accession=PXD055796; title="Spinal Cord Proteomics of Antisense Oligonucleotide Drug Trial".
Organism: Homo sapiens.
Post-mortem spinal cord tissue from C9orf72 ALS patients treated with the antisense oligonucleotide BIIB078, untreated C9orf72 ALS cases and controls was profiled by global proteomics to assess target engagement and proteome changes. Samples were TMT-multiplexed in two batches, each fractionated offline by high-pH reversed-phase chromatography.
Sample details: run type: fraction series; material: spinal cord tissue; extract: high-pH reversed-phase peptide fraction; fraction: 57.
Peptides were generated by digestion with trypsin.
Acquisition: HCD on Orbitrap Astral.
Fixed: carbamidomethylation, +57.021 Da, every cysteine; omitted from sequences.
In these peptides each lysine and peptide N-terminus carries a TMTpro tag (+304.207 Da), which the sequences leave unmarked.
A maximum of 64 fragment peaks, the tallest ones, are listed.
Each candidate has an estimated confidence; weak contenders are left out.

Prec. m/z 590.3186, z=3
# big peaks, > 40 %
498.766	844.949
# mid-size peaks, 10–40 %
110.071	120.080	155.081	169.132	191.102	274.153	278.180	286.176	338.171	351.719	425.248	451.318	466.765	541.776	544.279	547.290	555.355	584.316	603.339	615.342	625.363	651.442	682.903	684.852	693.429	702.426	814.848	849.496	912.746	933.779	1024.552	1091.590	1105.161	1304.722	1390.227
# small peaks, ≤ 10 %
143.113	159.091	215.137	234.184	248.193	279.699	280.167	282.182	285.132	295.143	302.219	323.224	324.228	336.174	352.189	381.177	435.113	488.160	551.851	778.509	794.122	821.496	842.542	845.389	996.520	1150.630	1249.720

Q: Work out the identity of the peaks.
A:
- 110.071: imm H
- 120.080: imm F
- 191.102: y2
- 278.180: b2(2+)
- 282.182: internal APL
- 286.176: y3-18
- 351.719: b3(2+)
- 425.248: b4(2+)
- 498.766: b5(2+)
- 547.290: b6(2+)
- 555.355: b2
- 584.316: parent-18(3+)
- 684.852: b9(2+)
- 702.426: b3
- 821.496: a4
- 849.496: b4
- 996.520: b5

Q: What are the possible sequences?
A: LHFFM[Oxidation]PGFAPLTA, 98%

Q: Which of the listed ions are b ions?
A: b2, b3, b4, b5, b6 and b9.